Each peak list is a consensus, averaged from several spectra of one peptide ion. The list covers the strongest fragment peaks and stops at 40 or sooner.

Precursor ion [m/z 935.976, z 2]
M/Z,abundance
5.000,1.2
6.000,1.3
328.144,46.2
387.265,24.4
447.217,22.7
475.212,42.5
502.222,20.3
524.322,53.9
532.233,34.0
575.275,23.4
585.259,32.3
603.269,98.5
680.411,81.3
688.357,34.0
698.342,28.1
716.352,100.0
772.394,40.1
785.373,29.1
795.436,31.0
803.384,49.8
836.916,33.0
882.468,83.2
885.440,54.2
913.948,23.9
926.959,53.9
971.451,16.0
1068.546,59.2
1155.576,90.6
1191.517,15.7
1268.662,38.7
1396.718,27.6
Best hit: TPEFGALSWSDGVHIVR (confident)
Chemical formula: C85H127N23O25; Theoretical neutral mass: 1869.9373 Da; Bond coverage: 13 of 16; Residues whose order the peaks leave open: G12-V13, I15-R17
What each peak is: b3 = 328.14, y3 = 387.27, a4 = 447.22, b4 = 475.21, int(PEFGA) = 502.22, y4 = 524.32, b5 = 532.23, a6 = 575.28, b6-H2O = 585.26, b6 = 603.27, y6 = 680.41, a7 = 688.36, b7-H2O = 698.34, b7 = 716.35, y14^2 = 772.39, b8-H2O = 785.37, y7 = 795.44, b8 = 803.38, y15^2 = 836.92, y8 = 882.47, y16^2 = 885.44, precursor-H2O^2 = 926.96, b9-H2O = 971.45, y9 = 1068.55, y10 = 1155.58, b11 = 1191.52, y11 = 1268.66, y13 = 1396.72

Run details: Sample: Zea mays. The fragments were produced by CID.